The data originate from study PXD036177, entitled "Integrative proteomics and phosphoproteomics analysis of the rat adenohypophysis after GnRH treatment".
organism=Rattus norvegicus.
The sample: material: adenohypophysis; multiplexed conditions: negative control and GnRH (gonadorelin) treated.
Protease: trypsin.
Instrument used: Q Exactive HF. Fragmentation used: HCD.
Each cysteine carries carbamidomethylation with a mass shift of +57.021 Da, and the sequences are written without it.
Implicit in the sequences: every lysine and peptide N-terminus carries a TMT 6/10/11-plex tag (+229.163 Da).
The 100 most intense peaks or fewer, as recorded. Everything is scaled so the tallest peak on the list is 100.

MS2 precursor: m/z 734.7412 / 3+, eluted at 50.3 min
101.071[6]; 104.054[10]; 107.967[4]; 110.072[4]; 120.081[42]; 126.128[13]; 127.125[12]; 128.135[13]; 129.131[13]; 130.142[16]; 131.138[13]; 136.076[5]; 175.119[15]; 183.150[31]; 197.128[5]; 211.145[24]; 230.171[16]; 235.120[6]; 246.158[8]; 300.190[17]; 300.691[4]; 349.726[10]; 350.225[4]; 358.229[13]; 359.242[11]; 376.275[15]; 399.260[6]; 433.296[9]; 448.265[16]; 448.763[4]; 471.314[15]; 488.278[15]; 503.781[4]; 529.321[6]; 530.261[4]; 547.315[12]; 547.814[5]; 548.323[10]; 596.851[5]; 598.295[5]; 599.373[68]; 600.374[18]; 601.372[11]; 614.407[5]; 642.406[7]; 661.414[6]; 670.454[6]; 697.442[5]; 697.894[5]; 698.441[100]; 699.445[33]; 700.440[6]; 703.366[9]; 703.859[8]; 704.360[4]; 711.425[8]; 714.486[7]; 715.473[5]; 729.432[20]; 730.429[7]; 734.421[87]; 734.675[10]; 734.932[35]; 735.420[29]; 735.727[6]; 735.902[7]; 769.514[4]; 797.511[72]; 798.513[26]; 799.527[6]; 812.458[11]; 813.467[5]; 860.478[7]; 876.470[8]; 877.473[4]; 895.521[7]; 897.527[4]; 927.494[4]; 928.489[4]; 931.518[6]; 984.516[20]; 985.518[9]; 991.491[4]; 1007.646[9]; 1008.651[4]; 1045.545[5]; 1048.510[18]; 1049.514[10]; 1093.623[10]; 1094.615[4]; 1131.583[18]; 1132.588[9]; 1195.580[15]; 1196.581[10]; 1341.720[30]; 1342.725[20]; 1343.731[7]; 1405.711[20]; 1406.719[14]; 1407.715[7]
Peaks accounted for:
* 175.119 = y1 +R
* 246.158 = y2 +A
* 359.242 = y3 +L
* 488.278 = y4 +E
* 729.432 = y6 +QI
* 876.470 = y7 +M[+15.9949]
* 991.491 = y8 +D
* 1048.510 = y9 +G
* 1195.580 = y10 +F
* 598.295 = y10^2
* 1405.711 = y12 +PL
* 703.366 = y12^2
* 358.229 = b1 +Q
* 471.314 = b2 +L
* 599.373 = b3 +Q
* 698.441 = b4 +V
* 797.511 = b5 +V
* 1007.646 = b7 +PL
* 927.494 = y8-CH4SO
* 984.516 = y9-CH4SO
* 1131.583 = y10-CH4SO
* 1341.720 = y12-CH4SO
* 769.514 = a5
* 183.150 = internal PL-CO
* 197.128 = internal VP
* 211.145 = internal PL
* 530.261 = internal PLFGD
* 101.071 = imm(Q)
* 104.054 = imm(M)
* 120.081 = imm(F)
* 230.171 = tag ion
* 126.128 = reporter
* 127.125 = reporter
* 128.135 = reporter
* 129.131 = reporter
* 130.142 = reporter
* 131.138 = reporter
* 600.374 = b3 M+1
* 601.372 = b3 M+2
* 699.445 = b4 M+1
* 798.513 = b5 M+1
* 877.473 = y7 M+1
* 985.518 = y9-CH4SO M+1
* 1008.651 = b7 M+1
* 1049.514 = y9 M+1
* 1132.588 = y10-CH4SO M+1
* 1196.581 = y10 M+1
* 1342.725 = y12-CH4SO M+1
* 1343.731 = y12-CH4SO M+2
* 1406.719 = y12 M+1
* 1407.715 = y12 M+2
Candidates, best first:
#1 QLQVVPLFGDM[+15.9949]QIELAR: 90%
Mods: oxidation on M11; Chemical formula: C96[13C]4H165N24[15N]O28S; Mass error: -2.9 ppm; Explained intensity: 66%; Bond coverage: 14 of 16; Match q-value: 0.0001; Precursor neutral mass: 2201.202 Da; Residues whose order the peaks leave open: P6-L7, Q12-I13